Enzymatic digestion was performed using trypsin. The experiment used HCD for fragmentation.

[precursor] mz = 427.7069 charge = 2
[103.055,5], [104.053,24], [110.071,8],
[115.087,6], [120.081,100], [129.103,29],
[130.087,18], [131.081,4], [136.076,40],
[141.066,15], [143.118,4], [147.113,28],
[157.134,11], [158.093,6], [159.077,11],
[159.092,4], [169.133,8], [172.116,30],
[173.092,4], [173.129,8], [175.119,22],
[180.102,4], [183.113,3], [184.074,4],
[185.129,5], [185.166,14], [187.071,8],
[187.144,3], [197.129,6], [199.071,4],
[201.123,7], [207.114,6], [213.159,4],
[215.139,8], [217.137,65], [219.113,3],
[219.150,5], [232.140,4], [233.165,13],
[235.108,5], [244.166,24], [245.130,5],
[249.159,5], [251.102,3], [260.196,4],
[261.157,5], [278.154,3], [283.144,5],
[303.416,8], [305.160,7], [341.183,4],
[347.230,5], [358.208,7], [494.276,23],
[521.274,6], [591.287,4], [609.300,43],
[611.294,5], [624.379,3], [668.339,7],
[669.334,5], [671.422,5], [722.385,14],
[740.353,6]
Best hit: ADFYNPK (confidence 98%)
Mods: none; Formula: C40H55N9O12; Matched intensity: 37%; Bonds covered: 5 of 6; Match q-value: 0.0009; Measured neutral mass: 853.399 Da; Stretches of unproven order: A1-D2
What each peak is: 120.081 imm. F; 129.103 y1-H2O; 130.087 y1-NH3; 136.076 imm. Y; 147.113 y1; 159.077 a2; 187.071 b2; 244.166 y2; 341.183 y3-NH3; 358.208 y3; 521.274 y4; 668.339 y5